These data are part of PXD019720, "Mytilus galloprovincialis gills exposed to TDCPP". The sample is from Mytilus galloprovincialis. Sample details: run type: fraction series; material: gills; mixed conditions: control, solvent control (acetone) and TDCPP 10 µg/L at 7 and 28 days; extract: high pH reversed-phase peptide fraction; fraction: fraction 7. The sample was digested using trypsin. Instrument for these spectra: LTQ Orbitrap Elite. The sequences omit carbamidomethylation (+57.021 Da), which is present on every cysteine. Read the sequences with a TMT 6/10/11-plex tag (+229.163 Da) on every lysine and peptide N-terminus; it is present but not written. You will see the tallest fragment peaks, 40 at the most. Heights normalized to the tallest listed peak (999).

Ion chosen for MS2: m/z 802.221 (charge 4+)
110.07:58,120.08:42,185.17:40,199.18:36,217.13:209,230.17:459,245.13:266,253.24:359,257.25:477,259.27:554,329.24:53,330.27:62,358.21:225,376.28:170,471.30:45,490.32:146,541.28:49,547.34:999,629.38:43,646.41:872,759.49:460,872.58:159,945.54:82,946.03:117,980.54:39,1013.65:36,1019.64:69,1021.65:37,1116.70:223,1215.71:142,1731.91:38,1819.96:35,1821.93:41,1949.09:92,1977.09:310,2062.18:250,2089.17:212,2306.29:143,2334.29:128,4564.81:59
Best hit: VKNVNSDKSDDSIPFLLVGNK
Conf.: firm, 99%
PTMs: only the fixed ones; Molecular formula: C132[13C]16H245N31[15N]4O42; Backbone bonds with an ion: 13 of 20; Species: Mytilus galloprovincialis
Annotated peaks:
- 120.08: Imm-F
- 217.13: internal PF-CO
- 230.17: cleaved tag
- 245.13: internal PF
- 329.24: b1
- 358.21: internal IPF
- 376.28: y1
- 471.30: internal IPFL
- 490.32: y2
- 547.34: y3
- 629.38: y4-NH3
- 646.41: y4
- 759.49: y5
- 872.58: y6
- 945.54: b11++
- 980.54: b12-NH3++
- 1013.65: b5
- 1019.64: y7
- 1116.70: y8
- 1215.71: b7
- 1949.09: a12
- 1977.09: b12
- 2089.17: y15-NH3
- 2306.29: a15
- 2334.29: b15